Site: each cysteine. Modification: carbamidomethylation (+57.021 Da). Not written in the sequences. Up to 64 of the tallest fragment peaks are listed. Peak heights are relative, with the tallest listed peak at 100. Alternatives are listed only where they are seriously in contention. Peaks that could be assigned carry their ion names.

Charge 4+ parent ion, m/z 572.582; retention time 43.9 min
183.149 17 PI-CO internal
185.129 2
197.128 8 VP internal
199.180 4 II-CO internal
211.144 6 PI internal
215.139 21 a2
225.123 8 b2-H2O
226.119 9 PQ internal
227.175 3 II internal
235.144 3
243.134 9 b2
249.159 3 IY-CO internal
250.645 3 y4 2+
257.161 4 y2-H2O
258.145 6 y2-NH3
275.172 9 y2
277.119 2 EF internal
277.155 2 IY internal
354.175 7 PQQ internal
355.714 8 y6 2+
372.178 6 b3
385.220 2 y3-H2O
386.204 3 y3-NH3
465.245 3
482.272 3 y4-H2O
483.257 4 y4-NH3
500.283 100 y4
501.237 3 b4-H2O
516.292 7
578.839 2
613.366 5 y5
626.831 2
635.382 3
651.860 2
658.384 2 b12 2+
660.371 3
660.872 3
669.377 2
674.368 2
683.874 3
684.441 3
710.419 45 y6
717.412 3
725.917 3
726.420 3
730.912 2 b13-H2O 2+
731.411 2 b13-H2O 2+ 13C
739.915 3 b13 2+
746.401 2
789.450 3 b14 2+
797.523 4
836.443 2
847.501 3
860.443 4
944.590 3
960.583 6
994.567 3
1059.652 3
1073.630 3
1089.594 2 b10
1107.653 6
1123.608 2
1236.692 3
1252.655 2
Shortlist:
1. EIEFGSKKAVIIYVPIPQQK, 0.90
Modifications: none
Formula: C108H175N25O29
Bonds covered: 9 of 19
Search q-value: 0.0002

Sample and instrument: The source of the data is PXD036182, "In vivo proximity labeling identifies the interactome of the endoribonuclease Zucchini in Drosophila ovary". Species of origin: Drosophila melanogaster. Experimental condition: material: ovary; extract: streptavidin-enriched biotinylated peptides. Digestion protease: trypsin. The mass spectrometer used was Orbitrap Eclipse, with HCD as the fragmentation method.